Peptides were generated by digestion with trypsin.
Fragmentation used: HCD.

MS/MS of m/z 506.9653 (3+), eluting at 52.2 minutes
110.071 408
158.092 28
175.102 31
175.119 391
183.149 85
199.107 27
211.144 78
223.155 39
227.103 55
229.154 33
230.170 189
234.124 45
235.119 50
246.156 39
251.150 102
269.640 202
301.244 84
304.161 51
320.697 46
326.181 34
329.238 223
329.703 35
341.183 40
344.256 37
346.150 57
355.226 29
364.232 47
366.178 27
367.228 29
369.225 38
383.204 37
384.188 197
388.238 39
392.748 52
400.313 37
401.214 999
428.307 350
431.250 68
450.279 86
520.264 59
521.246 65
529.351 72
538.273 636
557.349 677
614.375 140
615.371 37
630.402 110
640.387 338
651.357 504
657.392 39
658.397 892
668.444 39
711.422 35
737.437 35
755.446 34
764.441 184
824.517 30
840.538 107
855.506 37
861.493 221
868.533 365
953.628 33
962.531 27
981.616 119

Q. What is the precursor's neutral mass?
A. By the relation M = (m/z − 1.00728) × 3, M is 1517.874 Da.

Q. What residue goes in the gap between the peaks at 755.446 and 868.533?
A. gap=113.087; residue=leucine or isoleucine (L/I); residue mass=113.084

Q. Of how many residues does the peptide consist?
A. 11 residues long.

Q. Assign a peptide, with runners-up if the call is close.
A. (+229.16)-VVETPLLHPER - secure, 99%

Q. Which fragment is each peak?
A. 110.07 [imm. H], 158.09 [y1-NH3], 175.12 [y1], 183.15 [int PL-CO], 199.11 [int TP], 211.14 [int PL], 223.16 [int LH-CO], 227.10 [int PE], 230.17 [whole tag], 235.12 [int HP], 251.15 [int LH], 269.64 [y4^2], 301.24 [a1], 304.16 [y2], 326.18 [y5^2], 329.24 [b1], 364.23 [int LLH], 383.20 [y3-H2O], 384.19 [y3-NH3], 400.31 [a2], 401.21 [y3], 428.31 [b2], 431.25 [y7^2], 520.26 [y4-H2O], 521.25 [y4-NH3], 529.35 [a3], 538.27 [y4], 557.35 [b3], 630.40 [a4], 640.39 [b4-H2O], 651.36 [y5], 658.40 [b4], 737.44 [b5-H2O], 755.45 [b5], 764.44 [y6], 840.54 [a6], 861.49 [y7], 868.53 [b6], 953.63 [a7], 981.62 [b7]